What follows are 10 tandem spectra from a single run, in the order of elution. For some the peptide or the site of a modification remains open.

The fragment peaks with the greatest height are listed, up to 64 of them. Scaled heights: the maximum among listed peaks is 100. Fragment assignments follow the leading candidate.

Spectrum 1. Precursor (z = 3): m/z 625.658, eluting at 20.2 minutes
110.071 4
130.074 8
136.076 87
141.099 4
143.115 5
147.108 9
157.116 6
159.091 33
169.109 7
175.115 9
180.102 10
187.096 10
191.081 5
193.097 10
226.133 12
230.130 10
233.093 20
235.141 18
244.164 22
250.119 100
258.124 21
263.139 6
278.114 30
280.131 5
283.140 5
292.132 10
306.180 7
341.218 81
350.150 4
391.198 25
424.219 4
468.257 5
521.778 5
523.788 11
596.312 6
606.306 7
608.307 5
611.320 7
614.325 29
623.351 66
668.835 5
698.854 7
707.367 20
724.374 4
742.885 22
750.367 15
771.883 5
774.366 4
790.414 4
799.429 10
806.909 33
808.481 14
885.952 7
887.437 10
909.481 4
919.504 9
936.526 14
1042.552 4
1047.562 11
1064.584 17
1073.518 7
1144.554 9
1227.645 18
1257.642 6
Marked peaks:
244.164: y(2) +PK
341.218: y(3) +P
235.141: y(4)++ +Q
623.351: y(6) +PG
936.526: y(8) +QK(+57.02)
1064.584: y(9) +Q
1227.645: y(10) +Y
614.325: y(10)++
707.367: y(11)++ +W
742.885: y(12)++ +A
799.429: y(13)++ +L
278.114: b(2) +NY
391.198: b(3) +L
919.504: y(8)-NH3
1047.562: y(9)-NH3
698.854: y(11)-NH3++
250.119: a(2)
230.130: int(AW-CO)
258.124: int(AW)
283.140: int(PGQ)
292.132: int(YQ)
350.150: int(WY)
468.257: int(QK(+57.02)PG)
136.076: Imm-Y
159.091: Imm-W
Best match: NYLAWYQQK(+57.02)PGQPPK 0.75
Measured neutral mass: 1873.952 Da

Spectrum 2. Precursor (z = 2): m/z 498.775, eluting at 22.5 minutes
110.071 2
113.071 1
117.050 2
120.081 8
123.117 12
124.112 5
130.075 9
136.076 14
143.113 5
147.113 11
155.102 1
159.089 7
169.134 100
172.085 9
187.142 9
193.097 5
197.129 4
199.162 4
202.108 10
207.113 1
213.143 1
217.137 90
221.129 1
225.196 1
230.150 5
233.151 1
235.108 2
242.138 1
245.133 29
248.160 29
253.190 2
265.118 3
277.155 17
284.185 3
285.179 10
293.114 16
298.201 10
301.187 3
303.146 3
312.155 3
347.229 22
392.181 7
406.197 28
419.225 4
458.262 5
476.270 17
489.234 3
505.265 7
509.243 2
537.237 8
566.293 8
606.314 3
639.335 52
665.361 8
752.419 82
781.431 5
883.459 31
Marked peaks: none made
Best match: unassigned
Measured neutral mass: 995.535 Da

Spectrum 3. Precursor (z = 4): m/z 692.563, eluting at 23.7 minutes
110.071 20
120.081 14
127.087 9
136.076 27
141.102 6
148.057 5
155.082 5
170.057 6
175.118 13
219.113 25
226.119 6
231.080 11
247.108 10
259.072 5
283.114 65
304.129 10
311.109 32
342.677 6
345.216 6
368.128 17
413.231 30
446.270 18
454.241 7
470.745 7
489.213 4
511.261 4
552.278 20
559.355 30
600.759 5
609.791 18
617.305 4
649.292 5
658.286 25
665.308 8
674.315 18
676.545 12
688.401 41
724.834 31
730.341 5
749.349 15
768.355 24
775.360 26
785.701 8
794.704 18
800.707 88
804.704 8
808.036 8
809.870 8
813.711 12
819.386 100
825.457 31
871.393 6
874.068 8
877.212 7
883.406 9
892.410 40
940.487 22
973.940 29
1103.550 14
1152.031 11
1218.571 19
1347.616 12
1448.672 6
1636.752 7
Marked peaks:
175.118: y(1) +R
446.270: y(4) +TGL
559.355: y(5) +I
688.401: y(6) +E
825.457: y(7) +H
413.231: y(7)++
940.487: y(8) +D
470.745: y(8)++
1103.550: y(9) +Y
552.278: y(9)++
1218.571: y(10) +D
609.791: y(10)++
1347.616: y(11) +E
674.315: y(11)++
1448.672: y(12) +T
724.834: y(12)++
775.360: y(13)++ +T
1636.752: y(14) +S
892.410: y(15)++ +F
973.940: y(16)++ +Y
730.341: y(18)+++ +GK(+57.02)
749.349: y(19)+++ +G
1152.031: y(20)++ +G
768.355: y(20)+++
800.707: y(21)+++ +P
874.068: y(23)+++ +YG
311.109: b(2) +M(+15.99)Y
368.128: b(3) +G
665.308: y(11)-H2O++
809.870: y(14)-H2O++
883.406: y(15)-H2O++
247.108: b(2)-CH4SO
304.129: b(3)-CH4SO
600.759: b(11)-H2O++
283.114: a(2)
127.087: int(GP-CO)
155.082: int(GP)
454.241: int(PGGGK(+57.02))
617.305: int(PGGGK(+57.02)Y)
110.071: Imm-H
120.081: Imm-F
136.076: Imm-Y
Best match: M(+15.99)YGPGGGK(+57.02)YFSTTEDYDHEITGLR 0.70
Measured neutral mass: 2766.223 Da

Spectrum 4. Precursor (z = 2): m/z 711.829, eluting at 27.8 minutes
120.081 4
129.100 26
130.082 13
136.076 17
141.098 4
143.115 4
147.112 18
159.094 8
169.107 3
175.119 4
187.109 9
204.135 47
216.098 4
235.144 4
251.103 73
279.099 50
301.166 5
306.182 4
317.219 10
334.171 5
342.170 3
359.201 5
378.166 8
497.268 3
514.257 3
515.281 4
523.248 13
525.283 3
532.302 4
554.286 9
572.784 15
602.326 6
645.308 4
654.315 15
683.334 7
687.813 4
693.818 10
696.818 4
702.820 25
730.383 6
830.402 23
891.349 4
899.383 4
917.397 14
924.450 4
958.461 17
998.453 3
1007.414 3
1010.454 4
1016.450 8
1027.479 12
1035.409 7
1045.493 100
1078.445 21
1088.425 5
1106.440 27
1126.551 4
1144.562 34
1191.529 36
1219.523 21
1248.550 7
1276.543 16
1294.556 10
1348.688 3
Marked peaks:
147.112: y(1) +K
204.135: y(2) +G
317.219: y(3) +L
683.334: y(7)
342.170: y(7)++
830.402: y(8) +F
958.461: y(9) +Q
1045.493: y(10) +S
523.248: y(10)++
1144.562: y(11) +V
572.784: y(11)++
654.315: y(12)++ +Y
279.099: b(2) +DY
378.166: b(3) +V
891.349: b(7)
1035.409: b(9) +GS
1106.440: b(10) +A
1219.523: b(11) +L
1276.543: b(12) +G
187.109: y(2)-NH3
515.281: y(6)-NH3
1027.479: y(10)-H2O
1126.551: y(11)-H2O
645.308: y(12)-H2O++
1088.425: b(10)-H2O
251.103: a(2)
1007.414: a(9)
1078.445: a(10)
1191.529: a(11)
1248.550: a(12)
702.820: precursor-H2O++
216.098: int(SQ)
120.081: Imm-F
136.076: Imm-Y
Best match: DYVSQFEGSALGK, carrying a sodium ion in place of a proton (+21.982 Da) at an undetermined site 0.90
Source protein: Apolipoprotein A-I (APOA1, P02647)
Measured neutral mass: 1421.643 Da

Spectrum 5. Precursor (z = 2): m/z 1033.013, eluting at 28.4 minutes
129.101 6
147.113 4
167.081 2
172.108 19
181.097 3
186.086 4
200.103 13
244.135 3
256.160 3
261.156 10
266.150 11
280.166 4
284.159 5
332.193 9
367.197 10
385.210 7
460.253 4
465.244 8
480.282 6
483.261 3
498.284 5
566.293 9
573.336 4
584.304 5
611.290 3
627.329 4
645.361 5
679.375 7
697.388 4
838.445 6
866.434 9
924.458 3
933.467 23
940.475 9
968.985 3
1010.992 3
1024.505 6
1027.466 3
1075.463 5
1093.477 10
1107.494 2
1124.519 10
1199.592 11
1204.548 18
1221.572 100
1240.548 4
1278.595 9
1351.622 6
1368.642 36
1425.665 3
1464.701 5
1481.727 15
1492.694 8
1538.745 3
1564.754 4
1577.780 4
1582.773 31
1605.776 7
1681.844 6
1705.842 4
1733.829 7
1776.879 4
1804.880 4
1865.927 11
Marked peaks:
147.113: y(1) +K
261.156: y(2) +N
332.193: y(3) +A
460.253: y(4) +Q
573.336: y(5) +L
1027.466: y(9)
1124.519: y(10) +P
1221.572: y(11) +P
611.290: y(11)++
1368.642: y(12) +F
1481.727: y(13) +L
1582.773: y(14) +T
1681.844: y(15) +V
940.475: y(17)++ +PT
186.086: b(2) +AN
483.261: b(5) +PTV
584.304: b(6) +T
697.388: b(7) +L
1492.694: b(14)
1605.776: b(15) +L
1733.829: b(16) +Q
1804.880: b(17) +A
129.101: y(1)-H2O
1107.494: y(10)-NH3
1204.548: y(11)-NH3
1351.622: y(12)-NH3
1464.701: y(13)-NH3
1564.754: y(14)-H2O
465.244: b(5)-H2O
566.293: b(6)-H2O
679.375: b(7)-H2O
1577.780: a(15)
1705.842: a(16)
1776.879: a(17)
1024.505: precursor-NH3++
172.108: int(QA-CO)
200.103: int(QA)
Best match: ANPTVTLFPPSSEELQANK, carrying a sodium ion in place of a proton (+21.982 Da) at an undetermined site 0.90
Measured neutral mass: 2064.011 Da

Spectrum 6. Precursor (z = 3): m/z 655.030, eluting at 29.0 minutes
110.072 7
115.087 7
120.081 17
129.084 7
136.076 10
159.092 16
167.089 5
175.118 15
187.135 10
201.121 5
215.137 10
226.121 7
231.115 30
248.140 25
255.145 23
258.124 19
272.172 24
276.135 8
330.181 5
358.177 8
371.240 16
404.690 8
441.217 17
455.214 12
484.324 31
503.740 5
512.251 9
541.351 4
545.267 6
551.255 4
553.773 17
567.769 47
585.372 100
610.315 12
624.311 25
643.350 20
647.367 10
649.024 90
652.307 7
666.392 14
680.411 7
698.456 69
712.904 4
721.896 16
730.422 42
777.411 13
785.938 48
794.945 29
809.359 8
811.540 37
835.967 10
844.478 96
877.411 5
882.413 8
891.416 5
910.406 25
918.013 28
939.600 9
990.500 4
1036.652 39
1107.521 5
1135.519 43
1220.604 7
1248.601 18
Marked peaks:
175.118: y(1) +R
272.172: y(2) +P
371.240: y(3) +V
484.324: y(4) +L
585.372: y(5) +T
698.456: y(6) +L
811.540: y(7) +L
939.600: y(8) +Q
1036.652: y(9) +P
666.392: y(11)++ +H(+57.02)T
730.422: y(12)++ +Q
794.945: y(13)++ +E
844.478: y(14)++ +V
918.013: y(15)++ +F
276.135: b(2) +QF
255.145: y(2)-NH3
785.938: y(13)-H2O++
835.967: y(14)-NH3++
258.124: b(2)-H2O
358.177: b(3)-NH3
809.359: b(6)-NH3
404.690: b(6)-H2O++
910.406: b(7)-NH3
455.214: b(7)-H2O++
503.740: b(8)-H2O++
1135.519: b(9)-NH3
567.769: b(9)-H2O++
1248.601: b(10)-NH3
624.311: b(10)-H2O++
248.140: a(2)
649.024: precursor-H2O+++
226.121: int(PQ)
551.255: int(VEQH(+57.02))
110.072: Imm-H
120.081: Imm-F
Best match: QFVEQH(+57.02)TPQLLTLVPR 0.75
Measured neutral mass: 1962.068 Da

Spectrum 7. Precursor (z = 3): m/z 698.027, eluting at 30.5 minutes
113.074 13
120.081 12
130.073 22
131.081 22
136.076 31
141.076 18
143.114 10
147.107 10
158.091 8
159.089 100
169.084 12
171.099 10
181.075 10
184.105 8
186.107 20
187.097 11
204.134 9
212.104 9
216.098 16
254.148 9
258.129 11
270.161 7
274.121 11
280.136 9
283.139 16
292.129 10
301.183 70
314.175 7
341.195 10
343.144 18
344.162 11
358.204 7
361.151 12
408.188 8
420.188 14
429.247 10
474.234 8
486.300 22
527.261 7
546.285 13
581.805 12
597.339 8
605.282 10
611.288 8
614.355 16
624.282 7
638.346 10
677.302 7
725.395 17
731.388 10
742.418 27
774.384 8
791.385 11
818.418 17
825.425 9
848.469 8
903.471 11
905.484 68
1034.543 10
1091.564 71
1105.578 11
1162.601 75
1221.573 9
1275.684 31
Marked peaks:
204.134: y(2) +GK
301.183: y(3) +P
486.300: y(4) +K(+57.02)
742.418: y(6) +QQ
905.484: y(7) +Y
1091.564: y(8) +W
546.285: y(8)++
1162.601: y(9) +A
581.805: y(9)++
1275.684: y(10) +L
638.346: y(10)++
731.388: y(11)++ +W
818.418: y(13)++ +SS
903.471: y(15)++ +GI
597.339: y(5)-NH3
725.395: y(6)-NH3
131.081: a(2)
216.098: int(SQ)
274.121: int(SW)
292.129: int(YQ)
361.151: int(SSW)
420.188: int(YQQ)
474.234: int(ISSW)
136.076: Imm-Y
159.089: Imm-W
Best match: ASQGISSWLAWYQQK(+57.02)PGK 0.70
Measured neutral mass: 2091.059 Da

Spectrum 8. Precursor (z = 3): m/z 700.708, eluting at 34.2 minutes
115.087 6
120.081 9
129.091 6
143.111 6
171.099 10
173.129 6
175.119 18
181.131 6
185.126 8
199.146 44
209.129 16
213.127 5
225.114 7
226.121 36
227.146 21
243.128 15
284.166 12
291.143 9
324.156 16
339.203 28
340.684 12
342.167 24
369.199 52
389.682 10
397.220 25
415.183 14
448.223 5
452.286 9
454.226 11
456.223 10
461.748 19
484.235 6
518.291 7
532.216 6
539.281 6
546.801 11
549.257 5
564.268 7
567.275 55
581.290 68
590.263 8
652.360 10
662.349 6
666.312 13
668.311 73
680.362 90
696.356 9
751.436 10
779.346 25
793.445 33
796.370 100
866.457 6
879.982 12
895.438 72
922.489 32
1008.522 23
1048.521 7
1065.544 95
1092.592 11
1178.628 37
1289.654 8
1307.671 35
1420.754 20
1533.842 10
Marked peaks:
175.119: y(1) +R
369.199: y(3) +GH
291.143: y(5)++ +PD
668.311: y(6) +S
796.370: y(7) +Q
895.438: y(8) +V
448.223: y(8)++
1008.522: y(9) +L
1065.544: y(10) +G
1178.628: y(11) +L
1307.671: y(12) +E
1420.754: y(13) +L
1533.842: y(14) +L
879.982: y(16)++ +PQ
342.167: b(3) +(+26.02)-VTD
567.275: b(5) +PQ
680.362: b(6) +L
793.445: b(7) +L
922.489: b(8) +E
1092.592: b(10) +LG
779.346: y(7)-NH3
389.682: y(7)-H2O++
1048.521: y(10)-NH3
1289.654: y(12)-H2O
209.129: b(2)-H2O
324.156: b(3)-H2O
662.349: b(6)-H2O
199.146: a(2)
539.281: a(5)
226.121: int(PQ)
339.203: int(PQL)
452.286: int(PQLL)
Best match: (+26.02)-VTDPQLLELGLVQSPDGHR 0.85
Mods: an acetaldehyde adduct on the N-terminus
Matched intensity: 73%
Source protein: BPI fold-containing family A member 1 (BPIFA1, Q9NP55)
Measured neutral mass: 2099.102 Da
Order not shown by the fragments: V1-D3, P4-Q5, P15-D16, G17-H18

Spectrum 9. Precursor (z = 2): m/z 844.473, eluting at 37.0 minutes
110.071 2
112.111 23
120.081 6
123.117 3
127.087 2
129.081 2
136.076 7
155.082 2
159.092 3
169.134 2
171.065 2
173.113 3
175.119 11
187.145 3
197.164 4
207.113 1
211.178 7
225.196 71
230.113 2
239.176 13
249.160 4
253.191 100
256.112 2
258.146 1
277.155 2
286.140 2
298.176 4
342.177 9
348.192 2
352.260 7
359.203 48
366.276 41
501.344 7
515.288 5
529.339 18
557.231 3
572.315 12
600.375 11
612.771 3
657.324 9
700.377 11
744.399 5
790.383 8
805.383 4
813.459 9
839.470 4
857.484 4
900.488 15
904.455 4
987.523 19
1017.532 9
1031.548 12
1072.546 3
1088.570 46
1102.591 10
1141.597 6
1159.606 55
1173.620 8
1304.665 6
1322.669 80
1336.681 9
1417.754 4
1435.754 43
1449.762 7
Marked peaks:
175.119: y(1) +R
359.203: y(3) +PS
515.288: y(5) +GV
1017.532: y(10)
1088.570: y(11) +A
1159.606: y(12) +A
1322.669: y(13) +Y
1435.754: y(14) +I
253.191: b(2) +(+26.02)-LL
366.276: b(3) +I
529.339: b(4) +Y
600.375: b(5) +A
342.177: y(3)-NH3
1141.597: y(12)-H2O
1304.665: y(13)-H2O
1417.754: y(14)-H2O
112.111: a(1)
225.196: a(2)
501.344: a(4)
230.113: int(AAS)
249.160: int(IY-CO)
277.155: int(IY)
348.192: int(IYA)
136.076: Imm-Y
Best match: (+26.02)-LLIYAASSLQSGVPSR 0.90
Mods: an acetaldehyde adduct on the N-terminus
Matched intensity: 73%
Measured neutral mass: 1686.931 Da
Order not shown by the fragments: L1-L2, S7-S11, G12-V13, P14-S15

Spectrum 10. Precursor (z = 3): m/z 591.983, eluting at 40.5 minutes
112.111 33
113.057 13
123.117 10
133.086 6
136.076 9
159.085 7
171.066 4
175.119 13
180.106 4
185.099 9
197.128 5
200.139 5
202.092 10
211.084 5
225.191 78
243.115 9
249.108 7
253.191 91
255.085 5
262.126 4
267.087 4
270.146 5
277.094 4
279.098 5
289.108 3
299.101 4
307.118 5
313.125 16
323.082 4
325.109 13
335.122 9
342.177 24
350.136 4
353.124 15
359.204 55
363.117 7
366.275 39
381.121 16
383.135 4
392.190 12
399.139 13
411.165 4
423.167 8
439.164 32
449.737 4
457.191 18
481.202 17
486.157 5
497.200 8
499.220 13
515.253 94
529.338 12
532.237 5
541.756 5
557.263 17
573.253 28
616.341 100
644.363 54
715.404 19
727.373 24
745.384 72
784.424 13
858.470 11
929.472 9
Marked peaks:
175.119: y(1) +R
359.204: y(3) +PS
180.106: y(3)++
616.341: y(6) +TGV
745.384: y(7) +E
858.470: y(8) +L
253.191: b(2) +(+26.02)-LL
366.275: b(3) +I
529.338: b(4) +Y
644.363: b(5) +D
715.404: b(6) +A
342.177: y(3)-NH3
727.373: y(7)-H2O
784.424: b(7)-H2O
112.111: a(1)
197.128: int(VP)
279.098: int(YD)
350.136: int(YDA)
136.076: Imm-Y
Best match: (+26.02)-LLIYDASNLETGVPSR 0.90
Mods: an acetaldehyde adduct on the N-terminus
Matched intensity: 51%
Source protein: Immunoglobulin kappa variable 1-33 (IGKV1-33, P01594)
Measured neutral mass: 1772.927 Da
Order not shown by the fragments: L1-L2, S7-N8, T11-V13, P14-S15

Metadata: Sample origin: Homo sapiens. Lectin (MGL, WFL, VVL) pull-down from amniotic fluid; TCEP reduction, MMTS alkylation, trypsin digestion; Evosep One with PepSep C18 column (44 or 88 min gradient); Orbitrap Exploris 480, positive mode, DDA top 40, HCD. The sample: material: amniotic fluid. The digest was prepared with trypsin. MS instrument: Orbitrap Exploris 480.